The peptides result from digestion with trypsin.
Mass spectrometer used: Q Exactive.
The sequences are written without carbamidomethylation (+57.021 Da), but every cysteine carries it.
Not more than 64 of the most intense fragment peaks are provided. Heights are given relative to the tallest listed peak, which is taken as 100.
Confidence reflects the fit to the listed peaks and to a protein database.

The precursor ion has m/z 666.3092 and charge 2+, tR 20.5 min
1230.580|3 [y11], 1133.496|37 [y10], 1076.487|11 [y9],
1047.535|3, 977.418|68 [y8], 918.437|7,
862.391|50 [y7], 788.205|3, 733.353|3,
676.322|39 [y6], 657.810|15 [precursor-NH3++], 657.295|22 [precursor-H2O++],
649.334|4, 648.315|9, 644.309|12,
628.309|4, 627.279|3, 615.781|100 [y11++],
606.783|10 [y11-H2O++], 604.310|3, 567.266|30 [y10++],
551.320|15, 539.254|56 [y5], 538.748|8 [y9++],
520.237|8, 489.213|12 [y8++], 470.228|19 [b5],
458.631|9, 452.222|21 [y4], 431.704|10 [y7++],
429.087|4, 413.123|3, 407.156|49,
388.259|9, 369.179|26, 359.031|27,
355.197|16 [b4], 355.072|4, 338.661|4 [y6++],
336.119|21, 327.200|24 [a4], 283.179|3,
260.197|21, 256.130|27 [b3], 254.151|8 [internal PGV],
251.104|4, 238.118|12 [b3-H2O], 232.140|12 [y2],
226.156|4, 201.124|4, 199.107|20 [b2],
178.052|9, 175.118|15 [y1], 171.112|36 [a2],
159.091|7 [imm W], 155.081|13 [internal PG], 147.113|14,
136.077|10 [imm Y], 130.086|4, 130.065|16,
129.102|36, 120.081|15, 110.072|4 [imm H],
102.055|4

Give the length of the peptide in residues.
A total of 12 residues.

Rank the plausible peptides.
TPGVDWHSGYGR, probability 0.99

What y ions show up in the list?
y1, y2, y4, y5, y6, y7, y8, y9, y10 and y11.

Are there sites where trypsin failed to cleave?
Count: 0.